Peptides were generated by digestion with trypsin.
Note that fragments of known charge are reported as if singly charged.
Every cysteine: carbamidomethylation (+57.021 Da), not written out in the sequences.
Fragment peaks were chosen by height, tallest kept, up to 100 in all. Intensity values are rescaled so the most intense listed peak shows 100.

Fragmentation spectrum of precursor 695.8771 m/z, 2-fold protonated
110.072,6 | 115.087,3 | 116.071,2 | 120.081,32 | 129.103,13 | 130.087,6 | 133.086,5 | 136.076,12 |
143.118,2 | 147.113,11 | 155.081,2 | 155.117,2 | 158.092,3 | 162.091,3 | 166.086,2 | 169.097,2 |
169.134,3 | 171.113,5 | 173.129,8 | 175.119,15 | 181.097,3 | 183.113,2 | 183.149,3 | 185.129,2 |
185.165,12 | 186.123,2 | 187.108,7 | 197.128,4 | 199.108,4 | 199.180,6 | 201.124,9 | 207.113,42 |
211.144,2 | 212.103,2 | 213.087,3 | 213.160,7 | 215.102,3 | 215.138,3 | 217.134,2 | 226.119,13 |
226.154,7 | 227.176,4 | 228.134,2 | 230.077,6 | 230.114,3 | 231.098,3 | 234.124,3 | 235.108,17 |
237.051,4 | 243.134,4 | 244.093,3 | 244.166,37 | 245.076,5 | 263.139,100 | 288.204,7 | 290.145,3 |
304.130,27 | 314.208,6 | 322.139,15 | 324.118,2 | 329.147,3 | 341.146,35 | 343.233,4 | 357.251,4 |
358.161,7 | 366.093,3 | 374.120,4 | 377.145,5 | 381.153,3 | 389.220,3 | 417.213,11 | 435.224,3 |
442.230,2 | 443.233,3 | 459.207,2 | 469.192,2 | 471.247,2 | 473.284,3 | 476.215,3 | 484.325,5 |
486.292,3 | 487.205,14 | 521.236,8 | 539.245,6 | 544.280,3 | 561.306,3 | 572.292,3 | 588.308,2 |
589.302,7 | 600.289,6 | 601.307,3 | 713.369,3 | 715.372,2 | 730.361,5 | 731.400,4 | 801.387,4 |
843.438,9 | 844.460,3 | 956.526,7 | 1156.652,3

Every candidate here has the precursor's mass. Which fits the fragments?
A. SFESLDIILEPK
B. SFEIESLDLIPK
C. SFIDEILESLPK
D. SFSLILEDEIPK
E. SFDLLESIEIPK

Final answer: D, SFSLILEDEIPK. Matched ions (b and y): 5 for A, 5 for B, 5 for C, 11 for D and 6 for E.

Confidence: 99%
Peaks accounted for:
120.081 → immonium F
129.103 → y1-18
130.087 → y1-17
147.113 → y1
207.113 → a2
226.154 → y2-18
235.108 → b2
244.166 → y2
304.130 → b3-18
314.208 → int. SLI
322.139 → b3
357.251 → y3
358.161 → int. LED
374.120 → int. EDE
417.213 → b4-18
435.224 → b4
471.247 → int. ILED
486.292 → y4
487.205 → int. LEDE
730.361 → y6
843.438 → y7
956.526 → y8
1156.652 → y10